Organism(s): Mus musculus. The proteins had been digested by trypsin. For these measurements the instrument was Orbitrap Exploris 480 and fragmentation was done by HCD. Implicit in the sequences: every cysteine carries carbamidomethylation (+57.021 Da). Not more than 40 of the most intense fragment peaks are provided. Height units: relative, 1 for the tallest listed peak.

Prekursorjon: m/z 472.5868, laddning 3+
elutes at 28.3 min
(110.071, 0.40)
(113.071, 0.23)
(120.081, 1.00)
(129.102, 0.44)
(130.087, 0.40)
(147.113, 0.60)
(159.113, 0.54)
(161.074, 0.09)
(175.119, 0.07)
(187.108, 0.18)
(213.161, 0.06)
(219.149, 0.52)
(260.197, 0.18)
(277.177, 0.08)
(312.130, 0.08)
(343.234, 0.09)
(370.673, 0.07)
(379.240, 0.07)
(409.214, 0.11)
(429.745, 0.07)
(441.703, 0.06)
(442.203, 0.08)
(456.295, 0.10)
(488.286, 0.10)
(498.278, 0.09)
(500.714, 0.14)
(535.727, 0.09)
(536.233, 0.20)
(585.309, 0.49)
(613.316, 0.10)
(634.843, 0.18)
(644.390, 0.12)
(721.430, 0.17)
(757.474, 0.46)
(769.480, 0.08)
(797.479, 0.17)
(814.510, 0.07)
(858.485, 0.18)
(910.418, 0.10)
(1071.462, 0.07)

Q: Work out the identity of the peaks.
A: 147.113 = y1, 260.197 = y2, 721.430 = y7, 858.485 = y8, 429.745 = y8++, 498.278 = y9++, 585.309 = y11++, 634.843 = y12++, 129.102 = y1-H2O, 130.087 = y1-NH3, 219.149 = a2, 312.130 = int. SSH, 110.071 = imm. H, 120.081 = imm. F

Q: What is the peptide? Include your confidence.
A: FVSSHHGFSGILK
Conf.: 0.99
Probably co-isolated: SVIRPPFK, charge 2, m/z 472.29; its peaks: 187.108 = b2, 456.295 = b4, 488.286 = y4, 644.390 = y5, 757.474 = y6